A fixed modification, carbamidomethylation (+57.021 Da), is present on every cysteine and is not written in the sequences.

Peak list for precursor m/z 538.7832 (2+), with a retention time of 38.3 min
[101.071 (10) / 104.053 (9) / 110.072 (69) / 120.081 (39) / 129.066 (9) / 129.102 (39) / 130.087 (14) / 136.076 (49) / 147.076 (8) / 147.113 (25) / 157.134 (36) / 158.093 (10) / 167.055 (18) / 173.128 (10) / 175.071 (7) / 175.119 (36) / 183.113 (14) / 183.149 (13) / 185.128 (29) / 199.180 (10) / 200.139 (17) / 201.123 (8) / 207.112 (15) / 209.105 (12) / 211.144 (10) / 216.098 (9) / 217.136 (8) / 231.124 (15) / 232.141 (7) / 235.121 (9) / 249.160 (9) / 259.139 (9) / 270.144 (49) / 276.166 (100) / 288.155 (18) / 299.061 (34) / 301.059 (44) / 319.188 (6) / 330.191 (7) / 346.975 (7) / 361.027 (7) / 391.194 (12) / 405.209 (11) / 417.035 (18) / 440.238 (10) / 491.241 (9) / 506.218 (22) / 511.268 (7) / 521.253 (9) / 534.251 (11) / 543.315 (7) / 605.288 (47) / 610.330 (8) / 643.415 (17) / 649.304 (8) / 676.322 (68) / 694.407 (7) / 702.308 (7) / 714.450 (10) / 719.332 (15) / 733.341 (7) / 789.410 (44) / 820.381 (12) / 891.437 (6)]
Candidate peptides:
1. SSILAAEETR, secure
PTMs: none
Molecular formula: C44H77N13O18
Precursor error: +0.8 ppm
Matched intensity: 35%
Backbone bonds with an ion: 8 of 9
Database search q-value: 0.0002
Order not fixed by the main ion series: none
Annotated peaks: y1 +R 175.119 | y2 +T 276.166 | y3 +E 405.209 | y4 +E 534.251 | y5 +A 605.288 | y6 +A 676.322 | y7 +L 789.410 | b2 +SS 175.071 | b3 +I 288.155 | b6 +LAA 543.315 | y1-17 158.093 | y2-17 259.139 | b3-18 270.144 | a2 147.076

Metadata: The proteins had been digested by trypsin. Instrument used: Q Exactive HF. Fragmentation used: HCD.